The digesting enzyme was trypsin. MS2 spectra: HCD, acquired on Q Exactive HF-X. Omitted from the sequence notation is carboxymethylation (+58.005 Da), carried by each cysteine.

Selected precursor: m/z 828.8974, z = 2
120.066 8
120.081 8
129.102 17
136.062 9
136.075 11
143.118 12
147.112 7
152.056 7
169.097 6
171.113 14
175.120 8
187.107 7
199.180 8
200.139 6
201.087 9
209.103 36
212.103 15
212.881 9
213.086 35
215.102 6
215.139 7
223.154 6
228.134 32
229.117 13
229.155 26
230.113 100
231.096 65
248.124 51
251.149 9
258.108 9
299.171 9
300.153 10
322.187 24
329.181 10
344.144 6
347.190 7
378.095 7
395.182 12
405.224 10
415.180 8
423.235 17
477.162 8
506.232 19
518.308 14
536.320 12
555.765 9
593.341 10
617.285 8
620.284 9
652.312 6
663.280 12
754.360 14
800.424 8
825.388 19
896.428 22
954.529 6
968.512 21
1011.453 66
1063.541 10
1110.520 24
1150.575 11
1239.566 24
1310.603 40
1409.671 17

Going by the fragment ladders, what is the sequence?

From precursor m/z 828.8974 and charge 2+, the neutral mass comes to 1655.780 Da.

Stepping through the y ions from the C-terminus, beginning from water plus a proton (19.018):
y1 120.066: +101.048 = T
y2 248.124: +128.058 = Q
y3 347.190: +99.066 = V
Intact peptide (MH+) less the final y ion: 1309.60 = a gap that this step does not resolve

We read the b series from the N-terminus, starting from a proton (1.007):
b2 209.103: +208.096 = a gap (could be A + H, in either order)
b3 322.187: +113.084 = L/I
b4 423.235: +101.048 = T
b5 536.320: +113.085 = L/I
b6 593.341: +57.021 = G
b7 754.360: +161.019 = C(+58.01)
b8 825.388: +71.028 = A
b9 896.428: +71.040 = A
b10 1011.453: +115.025 = D
b11 1110.520: +99.067 = V
b12 1239.566: +129.046 = E
b13 1310.603: +71.037 = A
b14 1409.671: +99.068 = V
Delta mass, final b ion to full peptide (MH+ minus water): 229.11 = a gap (could be Q + T, in either order)

Sequence with mass gaps: <208.096>LTLGCAADVEAVQT. Any L could be I.

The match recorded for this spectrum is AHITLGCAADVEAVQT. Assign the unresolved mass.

208.096: AH, 208.096 by calculation
Total: 1655.782 Da calculated, 1655.780 Da from the precursor.

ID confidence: 99%
Peak assignments:
mz,ion
230.113,y2-H2O
1011.453,b10
231.096,y2-NH3
248.124,y2
1310.603,b13
209.103,b2
228.134,VQ internal
1239.566,b12
1110.520,b11
322.187,b3
896.428,b9
825.388,b8
506.232,b10++
1409.671,b14
423.235,b4
754.360,b7
171.113,LG internal
518.308,b5-H2O
229.117,VE internal
143.118,LG-CO internal
536.320,b5
593.341,b6
405.224,b4-H2O
300.153,VEA internal
329.181,y3-H2O
299.171,AVQ internal
555.765,b11++
620.284,b12++
258.108,AAD internal
201.087,EA internal
251.149,HI internal
120.066,y1
415.180,ADVE internal
215.139,IT internal
347.190,y3
187.107,DV-CO internal
200.139,VQ-CO internal
215.102,DV internal
344.144,DVE internal
223.154,HI-CO internal